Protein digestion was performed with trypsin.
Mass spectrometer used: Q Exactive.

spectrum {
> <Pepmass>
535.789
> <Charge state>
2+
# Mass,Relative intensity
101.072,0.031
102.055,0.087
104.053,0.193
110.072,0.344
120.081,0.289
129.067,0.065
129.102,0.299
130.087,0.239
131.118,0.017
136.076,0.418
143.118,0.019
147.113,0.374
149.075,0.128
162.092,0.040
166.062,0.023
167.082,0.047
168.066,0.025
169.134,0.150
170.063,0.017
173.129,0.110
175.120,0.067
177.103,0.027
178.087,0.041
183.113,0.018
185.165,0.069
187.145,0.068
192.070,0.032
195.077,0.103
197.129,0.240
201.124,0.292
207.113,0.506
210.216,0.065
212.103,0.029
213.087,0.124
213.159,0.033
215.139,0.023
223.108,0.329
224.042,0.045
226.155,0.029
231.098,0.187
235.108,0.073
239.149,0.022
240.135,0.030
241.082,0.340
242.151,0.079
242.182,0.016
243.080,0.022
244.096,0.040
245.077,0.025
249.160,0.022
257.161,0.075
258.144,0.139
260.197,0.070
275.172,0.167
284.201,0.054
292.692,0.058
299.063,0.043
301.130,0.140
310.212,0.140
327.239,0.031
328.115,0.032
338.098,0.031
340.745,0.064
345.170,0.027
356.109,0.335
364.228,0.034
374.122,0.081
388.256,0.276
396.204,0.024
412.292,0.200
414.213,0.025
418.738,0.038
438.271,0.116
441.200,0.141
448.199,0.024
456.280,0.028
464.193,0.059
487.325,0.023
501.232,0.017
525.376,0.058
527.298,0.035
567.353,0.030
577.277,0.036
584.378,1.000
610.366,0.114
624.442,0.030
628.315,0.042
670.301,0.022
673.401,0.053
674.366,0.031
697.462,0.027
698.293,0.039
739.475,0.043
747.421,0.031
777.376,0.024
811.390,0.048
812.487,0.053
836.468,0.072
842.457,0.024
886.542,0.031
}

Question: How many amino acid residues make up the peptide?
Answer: The peptide has 9 residues.

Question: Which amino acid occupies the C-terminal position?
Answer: K (lysine).

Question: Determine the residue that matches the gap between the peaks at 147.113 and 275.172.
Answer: Delta = 128.059; match: glutamine (Q) (residue mass 128.059).

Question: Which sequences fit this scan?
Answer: EEDIPVLQK
Probability: 0.99

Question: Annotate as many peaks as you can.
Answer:
mz,ion
584.378,y5
147.113,y1
241.082,b2-H2O
356.109,b3-H2O
129.102,y1-H2O
388.256,y3
130.087,y1-NH3
231.098,a2
275.172,y2
310.212,int IPV
258.144,y2-NH3
438.271,int PVLQ
102.055,a1
374.122,b3
257.161,y2-H2O
292.692,y5²⁺
812.487,y7
101.072,Q immonium
567.353,y5-NH3
697.462,y6
487.325,y4

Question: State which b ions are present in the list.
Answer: b3.

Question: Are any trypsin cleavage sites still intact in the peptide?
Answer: None were missed.